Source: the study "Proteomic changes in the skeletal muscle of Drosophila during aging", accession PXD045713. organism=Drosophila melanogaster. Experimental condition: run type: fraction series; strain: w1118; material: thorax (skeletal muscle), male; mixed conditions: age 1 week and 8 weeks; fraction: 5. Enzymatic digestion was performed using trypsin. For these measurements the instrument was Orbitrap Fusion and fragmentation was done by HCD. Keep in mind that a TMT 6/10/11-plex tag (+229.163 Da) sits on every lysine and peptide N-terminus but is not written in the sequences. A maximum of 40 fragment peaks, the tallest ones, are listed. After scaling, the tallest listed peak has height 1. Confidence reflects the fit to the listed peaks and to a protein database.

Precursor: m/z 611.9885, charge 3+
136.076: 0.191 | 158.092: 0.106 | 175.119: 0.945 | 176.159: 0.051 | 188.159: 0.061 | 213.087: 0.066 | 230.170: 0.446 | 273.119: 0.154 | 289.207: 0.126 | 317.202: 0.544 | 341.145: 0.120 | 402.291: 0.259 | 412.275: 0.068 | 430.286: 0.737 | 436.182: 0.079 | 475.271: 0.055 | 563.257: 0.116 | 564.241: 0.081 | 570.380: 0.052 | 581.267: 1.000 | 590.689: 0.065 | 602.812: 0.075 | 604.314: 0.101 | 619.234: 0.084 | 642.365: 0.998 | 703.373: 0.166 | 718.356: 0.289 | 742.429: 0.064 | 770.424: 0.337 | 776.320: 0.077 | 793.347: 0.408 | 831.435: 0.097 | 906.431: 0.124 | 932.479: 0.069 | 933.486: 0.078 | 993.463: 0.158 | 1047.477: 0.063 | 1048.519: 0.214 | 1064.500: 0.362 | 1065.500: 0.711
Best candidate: SSAENLATGAPSAATTR 99%
Modifications: only the fixed ones; Calculated monoisotopic mass: 1832.9431 Da; Precursor mass error: +0.3 ppm; Share of listed intensity explained: 30%; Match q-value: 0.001; Measured neutral mass: 1832.944 Da; Residues whose order the peaks leave open: S2-A3, T8-A10, P11-T16
Peak assignments:
175.119  y1+
317.202  b1+
230.170  intact tag
718.356  b5+
703.373  y7+
289.207  a1+
158.092  y1-NH3+
604.314  b4+
831.435  b6+
932.479  y10+
475.271  b3+
Another precursor seems to contribute: SLPDQYDR, 2+, precursor 611.82. Ions: b2+ 430.286, y4+ 581.267, b4+ 642.365, b5+ 770.424, y6+ 793.347, y7+ 906.431, b6+ 933.486, b7+ 1048.519